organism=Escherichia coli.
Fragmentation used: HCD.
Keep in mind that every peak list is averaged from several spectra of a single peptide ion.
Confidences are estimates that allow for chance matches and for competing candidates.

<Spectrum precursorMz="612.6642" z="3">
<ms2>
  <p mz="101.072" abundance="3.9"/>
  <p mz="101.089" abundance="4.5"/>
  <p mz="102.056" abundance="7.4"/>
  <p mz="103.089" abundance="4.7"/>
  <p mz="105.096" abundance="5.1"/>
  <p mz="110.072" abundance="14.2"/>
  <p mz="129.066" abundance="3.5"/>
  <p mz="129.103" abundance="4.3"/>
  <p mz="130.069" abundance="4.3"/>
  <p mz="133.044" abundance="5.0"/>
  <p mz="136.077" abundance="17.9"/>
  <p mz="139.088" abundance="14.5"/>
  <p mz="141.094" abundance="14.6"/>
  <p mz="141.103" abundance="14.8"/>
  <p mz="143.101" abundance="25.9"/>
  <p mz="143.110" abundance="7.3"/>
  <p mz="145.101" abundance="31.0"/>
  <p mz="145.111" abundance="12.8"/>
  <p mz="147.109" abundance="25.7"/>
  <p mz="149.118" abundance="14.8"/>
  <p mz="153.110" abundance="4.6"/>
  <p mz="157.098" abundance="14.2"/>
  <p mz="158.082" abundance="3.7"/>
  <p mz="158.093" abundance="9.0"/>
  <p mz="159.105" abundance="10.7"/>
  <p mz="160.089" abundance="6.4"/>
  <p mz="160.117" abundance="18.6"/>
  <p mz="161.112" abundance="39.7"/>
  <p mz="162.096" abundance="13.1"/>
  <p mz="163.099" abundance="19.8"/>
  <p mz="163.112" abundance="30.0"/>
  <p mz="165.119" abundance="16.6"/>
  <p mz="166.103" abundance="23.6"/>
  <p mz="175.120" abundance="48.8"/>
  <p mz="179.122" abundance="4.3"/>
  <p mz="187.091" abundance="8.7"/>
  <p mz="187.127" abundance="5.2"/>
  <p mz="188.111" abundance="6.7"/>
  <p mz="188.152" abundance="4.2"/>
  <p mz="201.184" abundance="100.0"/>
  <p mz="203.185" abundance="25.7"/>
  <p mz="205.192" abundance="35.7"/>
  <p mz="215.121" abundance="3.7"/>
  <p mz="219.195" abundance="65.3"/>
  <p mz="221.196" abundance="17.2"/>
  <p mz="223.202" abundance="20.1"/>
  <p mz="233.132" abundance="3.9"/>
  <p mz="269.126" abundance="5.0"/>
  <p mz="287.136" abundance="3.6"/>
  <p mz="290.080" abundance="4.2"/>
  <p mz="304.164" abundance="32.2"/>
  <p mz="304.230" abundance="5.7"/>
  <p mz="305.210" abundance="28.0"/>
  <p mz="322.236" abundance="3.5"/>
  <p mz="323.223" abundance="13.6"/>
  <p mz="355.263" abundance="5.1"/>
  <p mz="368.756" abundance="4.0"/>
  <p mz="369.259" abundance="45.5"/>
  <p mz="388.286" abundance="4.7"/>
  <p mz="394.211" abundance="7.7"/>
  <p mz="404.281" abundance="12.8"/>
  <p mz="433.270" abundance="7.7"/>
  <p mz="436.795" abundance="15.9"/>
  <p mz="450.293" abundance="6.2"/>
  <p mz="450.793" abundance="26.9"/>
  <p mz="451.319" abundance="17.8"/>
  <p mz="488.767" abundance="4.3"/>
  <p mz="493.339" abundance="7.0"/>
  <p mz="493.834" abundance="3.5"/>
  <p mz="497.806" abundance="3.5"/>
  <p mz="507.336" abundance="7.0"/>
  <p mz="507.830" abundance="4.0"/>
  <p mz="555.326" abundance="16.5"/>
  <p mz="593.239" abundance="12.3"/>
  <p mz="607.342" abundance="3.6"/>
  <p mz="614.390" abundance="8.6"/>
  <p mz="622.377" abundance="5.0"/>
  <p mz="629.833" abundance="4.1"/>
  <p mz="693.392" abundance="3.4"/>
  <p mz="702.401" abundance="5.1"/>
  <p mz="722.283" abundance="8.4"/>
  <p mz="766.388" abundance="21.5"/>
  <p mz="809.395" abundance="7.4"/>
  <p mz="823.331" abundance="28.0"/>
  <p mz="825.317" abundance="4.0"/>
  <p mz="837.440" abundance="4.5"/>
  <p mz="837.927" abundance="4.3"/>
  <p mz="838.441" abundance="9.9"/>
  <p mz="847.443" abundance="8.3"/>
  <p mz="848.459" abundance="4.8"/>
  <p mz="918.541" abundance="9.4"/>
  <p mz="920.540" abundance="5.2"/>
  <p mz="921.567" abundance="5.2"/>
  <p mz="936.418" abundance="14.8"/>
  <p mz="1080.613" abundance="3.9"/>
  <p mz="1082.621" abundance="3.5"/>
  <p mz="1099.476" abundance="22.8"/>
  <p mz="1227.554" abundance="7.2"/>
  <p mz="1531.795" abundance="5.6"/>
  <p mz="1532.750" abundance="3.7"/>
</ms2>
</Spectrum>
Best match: [iTRAQ8plex]-K[iTRAQ8plex]YITEC[Carbamidomethyl]EER
Match confidence: 0.99
Calculated monoisotopic mass: 1834.9709 Da
Explained intensity: 25%
Source protein: Uncharacterized protein YcgB (ycgB, P29013)
Taxon: Escherichia coli
Order not shown by the fragments: none
Matched peaks:
102.06 imm. E
133.04 imm. C(cam)
136.08 imm. Y
158.09 y1-17
175.12 y1
287.14 y2-17
304.16 y2
305.21 cleaved tag
369.26 b1^2
450.79 b2^2
507.34 b3^2
507.83 b3^2 isotope
593.24 y4
622.38 b5^2
693.39 b6-18^2
702.40 b6^2
722.28 y5
823.33 y6
936.42 y7
1099.48 y8